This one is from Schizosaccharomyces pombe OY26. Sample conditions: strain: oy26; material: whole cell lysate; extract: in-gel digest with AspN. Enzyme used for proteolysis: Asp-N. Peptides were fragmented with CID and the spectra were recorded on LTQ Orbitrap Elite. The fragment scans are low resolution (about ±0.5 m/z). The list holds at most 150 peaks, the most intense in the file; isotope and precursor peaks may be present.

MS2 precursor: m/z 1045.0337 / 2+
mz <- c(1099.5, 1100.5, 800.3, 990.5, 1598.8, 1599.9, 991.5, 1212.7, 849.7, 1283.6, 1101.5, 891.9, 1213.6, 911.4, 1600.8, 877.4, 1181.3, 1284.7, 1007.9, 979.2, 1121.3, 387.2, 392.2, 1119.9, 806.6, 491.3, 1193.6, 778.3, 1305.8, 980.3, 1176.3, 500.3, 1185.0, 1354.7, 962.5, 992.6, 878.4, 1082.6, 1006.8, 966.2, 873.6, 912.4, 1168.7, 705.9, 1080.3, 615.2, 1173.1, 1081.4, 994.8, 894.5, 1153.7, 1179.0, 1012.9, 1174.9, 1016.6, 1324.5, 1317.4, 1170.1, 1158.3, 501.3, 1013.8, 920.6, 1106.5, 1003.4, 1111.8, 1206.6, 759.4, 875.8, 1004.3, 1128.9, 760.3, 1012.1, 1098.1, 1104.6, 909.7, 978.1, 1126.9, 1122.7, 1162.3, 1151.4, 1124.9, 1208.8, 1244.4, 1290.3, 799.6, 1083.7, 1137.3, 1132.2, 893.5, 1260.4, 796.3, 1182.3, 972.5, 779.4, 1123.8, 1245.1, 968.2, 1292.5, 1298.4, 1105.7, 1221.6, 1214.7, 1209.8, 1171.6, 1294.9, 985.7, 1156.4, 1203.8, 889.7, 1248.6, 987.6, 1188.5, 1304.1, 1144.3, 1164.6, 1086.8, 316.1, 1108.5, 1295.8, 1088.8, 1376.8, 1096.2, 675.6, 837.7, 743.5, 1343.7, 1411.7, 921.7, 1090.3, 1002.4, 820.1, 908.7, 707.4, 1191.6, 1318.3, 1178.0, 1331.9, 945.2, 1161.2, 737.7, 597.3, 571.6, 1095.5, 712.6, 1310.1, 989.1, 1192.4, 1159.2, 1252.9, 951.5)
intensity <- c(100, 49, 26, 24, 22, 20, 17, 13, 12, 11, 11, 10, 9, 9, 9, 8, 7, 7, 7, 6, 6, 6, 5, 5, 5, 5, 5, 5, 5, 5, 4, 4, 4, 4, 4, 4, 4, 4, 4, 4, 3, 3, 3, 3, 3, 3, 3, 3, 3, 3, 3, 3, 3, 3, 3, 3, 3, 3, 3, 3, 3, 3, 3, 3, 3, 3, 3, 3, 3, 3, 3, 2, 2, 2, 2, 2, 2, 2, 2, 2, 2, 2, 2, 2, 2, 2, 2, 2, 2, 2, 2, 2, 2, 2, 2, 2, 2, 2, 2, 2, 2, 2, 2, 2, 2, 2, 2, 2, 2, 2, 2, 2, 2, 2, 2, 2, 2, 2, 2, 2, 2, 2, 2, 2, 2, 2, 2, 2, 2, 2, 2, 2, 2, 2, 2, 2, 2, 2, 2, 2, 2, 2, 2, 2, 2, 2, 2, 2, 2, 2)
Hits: {"DYIVPFAAIPENGREIDGI": "99%"}
Precursor error: +0.0 ppm; Intensity explained: 50%; Backbone bonds with an ion: 8 of 18; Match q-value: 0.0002; From protein: Fatty acid synthase subunit alpha (fas2, Q10289); Neutral mass: 2088.053 Da
Peak annotations: 392.2 is b3+, 491.3 is b4+, 759.4 is y7+, 800.3 is y15++, 849.7 is y16++, 873.6 is y8+, 877.4 is b8+, 878.4 is b8+ isotope, 962.5 is a9+, 972.5 is b9-H2O+, 990.5 is b9+, 991.5 is b9+ isotope, 1082.6 is y10-NH3+, 1083.7 is y10-NH3+ isotope, 1099.5 is y10+, 1100.5 is y10+ isotope, 1212.7 is y11+, 1213.6 is y11+ isotope, 1283.6 is y12+, 1284.7 is y12+ isotope, 1354.7 is y13+, 1598.8 is y15+, 1599.9 is y15+ isotope